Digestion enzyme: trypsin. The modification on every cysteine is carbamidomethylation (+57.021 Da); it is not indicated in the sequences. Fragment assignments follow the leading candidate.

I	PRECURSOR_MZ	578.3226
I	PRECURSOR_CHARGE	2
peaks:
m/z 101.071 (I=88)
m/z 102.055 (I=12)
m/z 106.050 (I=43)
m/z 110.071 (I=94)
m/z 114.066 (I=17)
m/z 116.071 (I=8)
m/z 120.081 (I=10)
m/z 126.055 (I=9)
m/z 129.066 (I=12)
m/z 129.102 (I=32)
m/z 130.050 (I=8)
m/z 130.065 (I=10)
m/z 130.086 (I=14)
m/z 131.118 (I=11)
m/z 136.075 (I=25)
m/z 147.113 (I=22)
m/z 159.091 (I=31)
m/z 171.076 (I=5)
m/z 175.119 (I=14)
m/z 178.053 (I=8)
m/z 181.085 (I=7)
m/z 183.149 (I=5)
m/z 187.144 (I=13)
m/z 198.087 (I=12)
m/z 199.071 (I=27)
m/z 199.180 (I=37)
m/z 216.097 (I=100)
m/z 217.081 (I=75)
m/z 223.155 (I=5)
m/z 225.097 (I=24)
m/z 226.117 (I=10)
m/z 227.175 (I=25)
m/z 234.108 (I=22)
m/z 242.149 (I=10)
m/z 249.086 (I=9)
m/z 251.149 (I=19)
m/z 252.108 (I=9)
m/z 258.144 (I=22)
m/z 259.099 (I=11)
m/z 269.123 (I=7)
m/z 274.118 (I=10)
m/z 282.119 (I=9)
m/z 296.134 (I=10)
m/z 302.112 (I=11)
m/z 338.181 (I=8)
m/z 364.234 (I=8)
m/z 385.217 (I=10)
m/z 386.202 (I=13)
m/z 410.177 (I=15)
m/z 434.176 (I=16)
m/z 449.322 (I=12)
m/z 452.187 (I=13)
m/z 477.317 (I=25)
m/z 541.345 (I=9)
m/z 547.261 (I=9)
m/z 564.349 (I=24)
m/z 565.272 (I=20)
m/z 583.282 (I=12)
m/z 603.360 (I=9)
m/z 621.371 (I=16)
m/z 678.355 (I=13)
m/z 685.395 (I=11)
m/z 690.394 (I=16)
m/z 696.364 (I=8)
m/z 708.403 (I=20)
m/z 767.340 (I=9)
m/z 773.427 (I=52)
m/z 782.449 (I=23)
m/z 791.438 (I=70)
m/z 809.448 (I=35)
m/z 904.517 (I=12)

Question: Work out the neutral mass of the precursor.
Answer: The neutral mass is 1154.631 Da, from (m/z − 1.00728) × 2.

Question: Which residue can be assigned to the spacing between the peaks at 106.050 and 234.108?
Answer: The observed gap, 128.058, agrees with the residue mass of glutamine (Q), 128.059.

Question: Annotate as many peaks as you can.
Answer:
y1: 106.050
y2: 234.108
b2: 227.175
b4: 477.317
b5: 564.349
b6: 621.371
b7: 708.403
b8: 809.448
y2-H2O: 216.097
y2-NH3: 217.081
b6-H2O: 603.360
b7-H2O: 690.394
b8-H2O: 791.438
b9-H2O: 904.517
a2: 199.180
a4: 449.322
internal-IH-CO: 223.155
internal-HS: 225.097
internal-LQ: 242.149
internal-IH: 251.149
internal-HSG: 282.119
internal-IHS: 338.181
internal-LIH: 364.234
Q immonium: 101.071
H immonium: 110.071

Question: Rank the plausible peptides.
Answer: LLIHSGSTLQS
How sure: confident, 99%

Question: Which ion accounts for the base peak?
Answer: Peak m/z 216.097 -> y2-H2O: the last 2 residues (QS), charge 1+ after loss of water.

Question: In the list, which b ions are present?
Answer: b2, b4, b5, b6, b7 and b8.